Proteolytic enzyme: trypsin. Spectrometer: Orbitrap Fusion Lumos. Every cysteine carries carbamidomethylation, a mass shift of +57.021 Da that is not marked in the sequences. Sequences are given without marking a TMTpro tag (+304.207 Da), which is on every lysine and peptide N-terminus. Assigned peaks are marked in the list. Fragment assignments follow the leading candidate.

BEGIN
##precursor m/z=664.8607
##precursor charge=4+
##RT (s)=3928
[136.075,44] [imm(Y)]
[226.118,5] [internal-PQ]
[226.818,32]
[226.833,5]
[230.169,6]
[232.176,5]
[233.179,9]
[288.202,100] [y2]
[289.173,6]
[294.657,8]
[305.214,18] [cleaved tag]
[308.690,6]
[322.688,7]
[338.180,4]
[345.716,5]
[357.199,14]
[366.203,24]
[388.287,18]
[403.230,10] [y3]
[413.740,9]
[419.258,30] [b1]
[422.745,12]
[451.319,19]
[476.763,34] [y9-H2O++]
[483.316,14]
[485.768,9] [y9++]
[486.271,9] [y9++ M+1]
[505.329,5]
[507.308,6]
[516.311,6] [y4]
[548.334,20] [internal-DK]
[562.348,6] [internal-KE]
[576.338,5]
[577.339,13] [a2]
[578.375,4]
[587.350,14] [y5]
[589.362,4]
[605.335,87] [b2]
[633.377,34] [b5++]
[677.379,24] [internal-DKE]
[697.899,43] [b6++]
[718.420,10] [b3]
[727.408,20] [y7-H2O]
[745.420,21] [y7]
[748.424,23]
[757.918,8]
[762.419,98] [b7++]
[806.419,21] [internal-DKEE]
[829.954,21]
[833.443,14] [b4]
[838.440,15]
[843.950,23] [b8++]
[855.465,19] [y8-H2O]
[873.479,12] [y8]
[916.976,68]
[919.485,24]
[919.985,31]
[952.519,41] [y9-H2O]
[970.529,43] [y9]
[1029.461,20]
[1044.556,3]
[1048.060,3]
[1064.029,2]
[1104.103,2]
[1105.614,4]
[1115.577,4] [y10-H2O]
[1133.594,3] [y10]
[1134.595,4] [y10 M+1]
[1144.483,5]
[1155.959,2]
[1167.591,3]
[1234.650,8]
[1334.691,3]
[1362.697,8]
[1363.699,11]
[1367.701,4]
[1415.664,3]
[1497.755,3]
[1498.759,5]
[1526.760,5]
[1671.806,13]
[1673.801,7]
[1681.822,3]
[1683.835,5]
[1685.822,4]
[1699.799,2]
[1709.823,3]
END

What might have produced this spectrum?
{"NWIDKEEYPQSAAIDLR": 0.99}

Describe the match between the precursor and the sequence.
The mass error is -0.6 ppm, as the calculated m/z is 664.8611.

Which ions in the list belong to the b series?
b1, b2, b3, b4, b5, b6, b7 and b8.